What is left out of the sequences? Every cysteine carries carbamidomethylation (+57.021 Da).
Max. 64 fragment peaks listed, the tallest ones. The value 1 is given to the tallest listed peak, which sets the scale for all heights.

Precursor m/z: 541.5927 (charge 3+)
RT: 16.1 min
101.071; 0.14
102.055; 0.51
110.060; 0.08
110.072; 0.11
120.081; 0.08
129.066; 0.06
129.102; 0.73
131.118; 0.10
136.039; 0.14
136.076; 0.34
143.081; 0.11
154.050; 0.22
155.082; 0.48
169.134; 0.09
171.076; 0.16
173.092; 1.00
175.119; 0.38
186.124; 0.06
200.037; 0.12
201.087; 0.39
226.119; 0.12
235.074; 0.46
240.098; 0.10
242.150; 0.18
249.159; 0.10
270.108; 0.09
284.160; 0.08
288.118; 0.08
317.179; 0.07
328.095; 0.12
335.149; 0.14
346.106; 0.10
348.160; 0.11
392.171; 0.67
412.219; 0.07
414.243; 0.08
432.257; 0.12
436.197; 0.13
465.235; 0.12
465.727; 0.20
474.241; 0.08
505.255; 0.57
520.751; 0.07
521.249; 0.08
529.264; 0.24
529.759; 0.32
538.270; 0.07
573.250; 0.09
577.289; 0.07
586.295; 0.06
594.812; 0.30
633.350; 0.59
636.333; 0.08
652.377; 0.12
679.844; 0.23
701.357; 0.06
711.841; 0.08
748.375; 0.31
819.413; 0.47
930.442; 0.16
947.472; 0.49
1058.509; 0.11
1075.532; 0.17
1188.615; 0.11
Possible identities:
1) AESM[+15.9949]LQQADKLGCR - confident
Modifications: oxidation on M4 | Precursor error: +0.6 ppm | Protein: Plastin-3 (PLS3, P13797) | Protein positions: 337-350 | Residues the ladder does not order: A1-E2
Interpreted peaks:
101.071; 0.14 (imm. Q)
102.055; 0.51 (imm. E)
110.060; 0.08 (n/a)
110.072; 0.11 (n/a)
120.081; 0.08 (n/a)
129.066; 0.06 (n/a)
129.102; 0.73 (n/a)
131.118; 0.10 (n/a)
136.039; 0.14 (n/a)
136.076; 0.34 (n/a)
143.081; 0.11 (n/a)
154.050; 0.22 (n/a)
155.082; 0.48 (n/a)
169.134; 0.09 (n/a)
171.076; 0.16 (n/a)
173.092; 1.00 (a(2))
175.119; 0.38 (y(1))
186.124; 0.06 (n/a)
200.037; 0.12 (n/a)
201.087; 0.39 (b(2))
226.119; 0.12 (n/a)
235.074; 0.46 (internal-SM[+15.9949])
240.098; 0.10 (n/a)
242.150; 0.18 (internal-LQ)
249.159; 0.10 (n/a)
270.108; 0.09 (b(3)-H2O)
284.160; 0.08 (n/a)
288.118; 0.08 (b(3))
317.179; 0.07 (y(5)++)
328.095; 0.12 (n/a)
335.149; 0.14 (y(2))
346.106; 0.10 (n/a)
348.160; 0.11 (internal-SM[+15.9949]L)
392.171; 0.67 (y(3))
412.219; 0.07 (n/a)
414.243; 0.08 (n/a)
432.257; 0.12 (n/a)
436.197; 0.13 (n/a)
465.235; 0.12 (y(8)-H2O++)
465.727; 0.20 (y(8)-NH3++)
474.241; 0.08 (y(8)++)
505.255; 0.57 (y(4))
520.751; 0.07 (n/a)
521.249; 0.08 (n/a)
529.264; 0.24 (y(9)-H2O++)
529.759; 0.32 (y(9)-NH3++)
538.270; 0.07 (y(9)++)
573.250; 0.09 (n/a)
577.289; 0.07 (n/a)
586.295; 0.06 (y(10)-NH3++)
594.812; 0.30 (y(10)++)
633.350; 0.59 (y(5))
636.333; 0.08 (n/a)
652.377; 0.12 (n/a)
679.844; 0.23 (y(12)-CH4SO++)
701.357; 0.06 (n/a)
711.841; 0.08 (y(12)++)
748.375; 0.31 (y(6))
819.413; 0.47 (y(7))
930.442; 0.16 (y(8)-NH3)
947.472; 0.49 (y(8))
1058.509; 0.11 (y(9)-NH3)
1075.532; 0.17 (y(9))
1188.615; 0.11 (y(10))

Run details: Organism of origin: Homo sapiens. Proteins were cut into peptides with trypsin. The fragmentation method was HCD.